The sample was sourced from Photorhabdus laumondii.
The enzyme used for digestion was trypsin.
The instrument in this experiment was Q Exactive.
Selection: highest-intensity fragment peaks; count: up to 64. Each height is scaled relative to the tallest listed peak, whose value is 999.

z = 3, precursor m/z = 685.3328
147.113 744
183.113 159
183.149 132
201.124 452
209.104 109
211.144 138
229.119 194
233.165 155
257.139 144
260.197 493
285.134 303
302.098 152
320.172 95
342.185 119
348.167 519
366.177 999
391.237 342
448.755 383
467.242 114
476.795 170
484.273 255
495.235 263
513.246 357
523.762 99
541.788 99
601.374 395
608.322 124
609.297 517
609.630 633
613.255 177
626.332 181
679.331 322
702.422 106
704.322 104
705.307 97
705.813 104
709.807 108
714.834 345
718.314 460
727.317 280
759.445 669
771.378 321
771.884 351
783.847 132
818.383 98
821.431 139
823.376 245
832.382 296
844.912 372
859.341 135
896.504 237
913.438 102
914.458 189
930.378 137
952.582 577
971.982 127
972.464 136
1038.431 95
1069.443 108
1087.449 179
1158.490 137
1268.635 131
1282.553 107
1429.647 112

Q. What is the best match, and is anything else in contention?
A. EVHFIC(cam)ADDAHGTPIMLK
Reliability: secure
Runners-up: n/a

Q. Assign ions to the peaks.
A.
ion	m/z
y1	147.113
y2	260.197
y3	391.237
y5	601.374
y6	702.422
y7	759.445
y8	896.504
y8^2	448.755
y9^2	484.273
y10^2	541.788
y12	1268.635
y13^2	714.834
y14^2	771.378
y15^2	844.912
y16^2	913.438
y16^3	609.297
b2	229.119
b3	366.177
b4	513.246
b5	626.332
b9	1087.449
b10	1158.490
b13^2	727.317
b15^2	832.382
b3-H2O	348.167
b4-H2O	495.235
b5-H2O	608.322
b9-H2O	1069.443
b13-H2O^2	718.314
b15-H2O^2	823.376
a2	201.124
precursor-H2O^3	679.331
PI-CO internal	183.149
AH internal	209.104
PI internal	211.144
HF-CO internal	257.139
HF internal	285.134
ADD internal	302.098
PIM internal	342.185
y16^3+i	609.630
y14^2+i	771.884